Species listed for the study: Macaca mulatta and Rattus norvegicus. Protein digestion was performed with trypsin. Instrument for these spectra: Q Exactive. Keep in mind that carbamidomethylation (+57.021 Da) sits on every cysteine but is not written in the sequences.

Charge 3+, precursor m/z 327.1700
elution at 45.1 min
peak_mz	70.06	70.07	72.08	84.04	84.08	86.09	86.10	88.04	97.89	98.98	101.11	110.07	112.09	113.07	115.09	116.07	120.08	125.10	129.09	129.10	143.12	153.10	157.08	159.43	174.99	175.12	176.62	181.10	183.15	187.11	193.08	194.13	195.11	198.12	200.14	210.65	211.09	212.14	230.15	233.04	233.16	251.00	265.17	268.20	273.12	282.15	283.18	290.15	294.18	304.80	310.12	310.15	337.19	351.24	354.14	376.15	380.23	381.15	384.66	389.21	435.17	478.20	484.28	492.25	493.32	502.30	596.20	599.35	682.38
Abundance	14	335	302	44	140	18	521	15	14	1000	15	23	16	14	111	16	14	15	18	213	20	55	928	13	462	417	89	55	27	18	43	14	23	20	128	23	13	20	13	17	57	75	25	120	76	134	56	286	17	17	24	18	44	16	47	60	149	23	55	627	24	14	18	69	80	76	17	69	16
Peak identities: {"70.07": "immonium P", "72.08": "immonium V", "84.08": "immonium K-NH3", "86.10": "immonium L/I", "88.04": "immonium D", "101.11": "immonium K", "112.09": "immonium R-NH3", "175.12": "y1", "195.11": "y3++", "200.14": "b2", "273.12": "y2-NH3", "283.18": "b3-H3PO4", "290.15": "y2", "310.12": "internal KT[+79.9663]", "380.23": "b4-H3PO4", "381.15": "b3", "389.21": "y3", "478.20": "b4", "502.30": "y4", "599.35": "y5", "682.38": "y6-H3PO4"}
Likeliest peptide: AKT[+79.9663]PLVDR
Conf.: 0.99
Calculated mass: 978.4899 Da
Matched intensity: 44%
Cleavages seen: 6 of 7
Measured neutral mass: 978.488 Da
Residues whose order the peaks leave open: A1-K2